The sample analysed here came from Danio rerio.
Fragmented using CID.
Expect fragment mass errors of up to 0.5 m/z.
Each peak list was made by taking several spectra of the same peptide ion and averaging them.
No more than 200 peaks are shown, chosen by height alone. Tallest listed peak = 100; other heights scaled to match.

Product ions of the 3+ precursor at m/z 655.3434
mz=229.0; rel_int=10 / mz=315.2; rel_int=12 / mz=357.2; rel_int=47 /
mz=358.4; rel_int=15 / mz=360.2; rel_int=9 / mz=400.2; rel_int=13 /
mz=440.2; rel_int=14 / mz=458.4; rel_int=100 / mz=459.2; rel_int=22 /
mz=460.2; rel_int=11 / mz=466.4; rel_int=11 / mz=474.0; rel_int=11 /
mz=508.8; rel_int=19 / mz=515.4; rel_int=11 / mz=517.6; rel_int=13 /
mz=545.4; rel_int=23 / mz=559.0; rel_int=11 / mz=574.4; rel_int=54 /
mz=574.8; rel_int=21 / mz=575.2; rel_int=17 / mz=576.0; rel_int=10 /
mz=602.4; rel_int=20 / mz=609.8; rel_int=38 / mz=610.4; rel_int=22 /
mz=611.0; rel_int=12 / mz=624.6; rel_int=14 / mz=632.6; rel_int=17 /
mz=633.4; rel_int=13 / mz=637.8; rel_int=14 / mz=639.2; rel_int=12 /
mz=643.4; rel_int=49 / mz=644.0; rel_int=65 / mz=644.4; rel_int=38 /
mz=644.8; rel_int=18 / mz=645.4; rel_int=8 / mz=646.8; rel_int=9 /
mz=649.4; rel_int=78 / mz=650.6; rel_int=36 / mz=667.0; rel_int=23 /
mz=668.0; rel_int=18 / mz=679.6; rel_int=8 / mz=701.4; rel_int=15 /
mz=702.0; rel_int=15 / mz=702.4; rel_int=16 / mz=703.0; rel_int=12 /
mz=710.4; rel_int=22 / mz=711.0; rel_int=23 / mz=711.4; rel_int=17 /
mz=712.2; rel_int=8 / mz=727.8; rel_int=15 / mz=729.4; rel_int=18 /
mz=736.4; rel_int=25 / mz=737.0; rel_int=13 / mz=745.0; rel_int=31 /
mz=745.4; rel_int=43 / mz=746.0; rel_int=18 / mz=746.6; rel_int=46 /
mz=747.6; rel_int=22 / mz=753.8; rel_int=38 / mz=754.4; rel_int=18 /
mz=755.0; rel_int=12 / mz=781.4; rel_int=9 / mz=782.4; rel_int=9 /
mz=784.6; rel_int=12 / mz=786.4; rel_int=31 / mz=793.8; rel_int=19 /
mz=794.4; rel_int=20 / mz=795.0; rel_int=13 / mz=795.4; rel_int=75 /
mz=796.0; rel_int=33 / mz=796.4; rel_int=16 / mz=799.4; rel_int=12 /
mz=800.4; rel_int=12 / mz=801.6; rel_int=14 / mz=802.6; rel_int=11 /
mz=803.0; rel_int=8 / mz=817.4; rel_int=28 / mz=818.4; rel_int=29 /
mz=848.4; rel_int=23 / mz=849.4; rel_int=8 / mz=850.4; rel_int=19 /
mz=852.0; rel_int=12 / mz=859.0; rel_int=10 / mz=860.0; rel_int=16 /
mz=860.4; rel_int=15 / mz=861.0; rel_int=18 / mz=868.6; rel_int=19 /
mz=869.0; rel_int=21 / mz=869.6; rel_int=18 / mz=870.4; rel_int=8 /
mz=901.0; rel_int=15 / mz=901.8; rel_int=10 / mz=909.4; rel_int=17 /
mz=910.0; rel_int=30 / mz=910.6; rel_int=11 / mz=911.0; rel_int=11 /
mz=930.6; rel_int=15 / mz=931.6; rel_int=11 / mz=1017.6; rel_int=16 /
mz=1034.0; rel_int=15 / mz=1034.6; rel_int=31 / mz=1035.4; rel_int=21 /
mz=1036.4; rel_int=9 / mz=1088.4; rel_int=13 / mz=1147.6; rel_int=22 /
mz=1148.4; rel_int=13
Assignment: DLMNQVFSVIANSSTPLK (confidence 99%)
Modifications: none; Intensity explained: 42%; Bond coverage: 13 of 17; Residues the ladder does not order: D1-L2, N4-Q5, P16-K18
Peak assignments:
| m/z | ion |
|---|---|
| 357.2 | y3 |
| 458.4 | y4 |
| 545.4 | y5 |
| 746.6 | y7 |
| 817.4 | y8 |
| 930.6 | y9 |
| 515.4 | y10^2 |
| 559.0 | y11^2 |
| 803.0 | y15^2 |
| 868.6 | y16^2 |
| 360.2 | b3 |
| 602.4 | b5 |
| 701.4 | b6 |
| 848.4 | b7 |
| 1034.6 | b9 |
| 1147.6 | b10 |
| 574.4 | b10^2 |
| 609.8 | b11^2 |
| 667.0 | b12^2 |
| 710.4 | b13^2 |
| 753.8 | b14^2 |
| 745.0 | b14-18^2 |
| 795.4 | b15-18^2 |
| 632.6 | y12^2 or y6 |
| 649.4 | parent-18^3 |
| 358.4 | y3 13C |
| 459.2 | y4 13C |
| 747.6 | y7 13C |
| 849.4 | b7 13C |
| 931.6 | y9 13C |
| 1035.4 | b9 13C |
| 1148.4 | b10 13C |